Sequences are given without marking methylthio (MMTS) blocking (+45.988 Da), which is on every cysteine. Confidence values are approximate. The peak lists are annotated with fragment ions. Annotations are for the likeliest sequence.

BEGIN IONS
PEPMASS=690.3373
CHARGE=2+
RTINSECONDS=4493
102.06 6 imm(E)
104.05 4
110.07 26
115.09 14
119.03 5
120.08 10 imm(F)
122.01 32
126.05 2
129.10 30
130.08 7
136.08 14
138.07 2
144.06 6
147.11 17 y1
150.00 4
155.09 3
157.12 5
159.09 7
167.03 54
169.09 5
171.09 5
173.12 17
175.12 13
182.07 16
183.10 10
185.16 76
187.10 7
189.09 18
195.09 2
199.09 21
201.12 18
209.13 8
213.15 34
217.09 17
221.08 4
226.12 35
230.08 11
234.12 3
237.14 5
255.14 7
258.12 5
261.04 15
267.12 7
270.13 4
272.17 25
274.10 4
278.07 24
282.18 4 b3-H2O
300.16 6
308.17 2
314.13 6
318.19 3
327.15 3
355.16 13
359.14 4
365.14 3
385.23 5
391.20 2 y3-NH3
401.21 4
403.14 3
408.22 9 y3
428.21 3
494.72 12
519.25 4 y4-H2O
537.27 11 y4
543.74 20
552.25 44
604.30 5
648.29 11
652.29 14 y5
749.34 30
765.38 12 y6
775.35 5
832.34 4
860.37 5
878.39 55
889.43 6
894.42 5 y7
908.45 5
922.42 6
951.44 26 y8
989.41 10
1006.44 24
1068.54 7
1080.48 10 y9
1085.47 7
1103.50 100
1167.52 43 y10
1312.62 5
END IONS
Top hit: VLSEGEIDENFK (0.90)
Elemental formula: C60H94N14O23 | Explained intensity: 14% | Backbone bonds with an ion: 9 of 11 | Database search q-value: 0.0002 | Neutral mass: 1378.660 Da | Order not shown by the fragments: V1-L2, N10-F11
Another precursor seems to contribute: CQPQETCNLPR (2+, m/z 690.78): y1 175.12, y2 272.17, y5 648.29, y6 749.34, y7 878.39, y8 1006.44, y9 1103.50

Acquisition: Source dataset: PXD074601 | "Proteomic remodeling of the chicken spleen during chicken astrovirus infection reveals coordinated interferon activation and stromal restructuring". Species: Gallus gallus. Digestion: trypsin. Mass spectrometer used: Q Exactive.